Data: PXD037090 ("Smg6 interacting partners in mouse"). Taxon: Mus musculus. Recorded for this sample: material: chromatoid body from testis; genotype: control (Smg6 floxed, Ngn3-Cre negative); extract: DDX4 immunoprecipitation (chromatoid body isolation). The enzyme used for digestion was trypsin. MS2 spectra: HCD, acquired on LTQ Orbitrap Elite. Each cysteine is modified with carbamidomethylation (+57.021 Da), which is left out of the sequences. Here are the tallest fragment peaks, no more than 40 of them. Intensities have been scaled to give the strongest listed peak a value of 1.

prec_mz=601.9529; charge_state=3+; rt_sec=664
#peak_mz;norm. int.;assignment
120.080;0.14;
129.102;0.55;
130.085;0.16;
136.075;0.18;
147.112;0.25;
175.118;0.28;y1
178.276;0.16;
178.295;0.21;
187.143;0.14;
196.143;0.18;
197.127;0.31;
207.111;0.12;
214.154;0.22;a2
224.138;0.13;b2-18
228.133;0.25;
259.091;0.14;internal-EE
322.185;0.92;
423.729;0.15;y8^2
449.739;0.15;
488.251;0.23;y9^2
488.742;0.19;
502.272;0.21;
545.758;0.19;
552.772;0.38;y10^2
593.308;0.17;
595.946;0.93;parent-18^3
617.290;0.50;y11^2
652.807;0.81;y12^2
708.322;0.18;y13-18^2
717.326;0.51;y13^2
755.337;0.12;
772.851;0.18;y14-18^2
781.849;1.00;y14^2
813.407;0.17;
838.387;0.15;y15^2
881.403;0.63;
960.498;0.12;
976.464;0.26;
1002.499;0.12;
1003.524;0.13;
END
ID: QLEEAEEEATRANASR
Conf.: 0.99
Modified residues: none
Calculated monoisotopic mass: 1802.8395 Da
Mass error: -1.4 ppm
Explained intensity: 49%
Protein match: Myosin-10 (Myh10, Q61879)
Position in protein: 1885-1900
Protein's organism: Mus musculus
Neutral mass: 1802.837 Da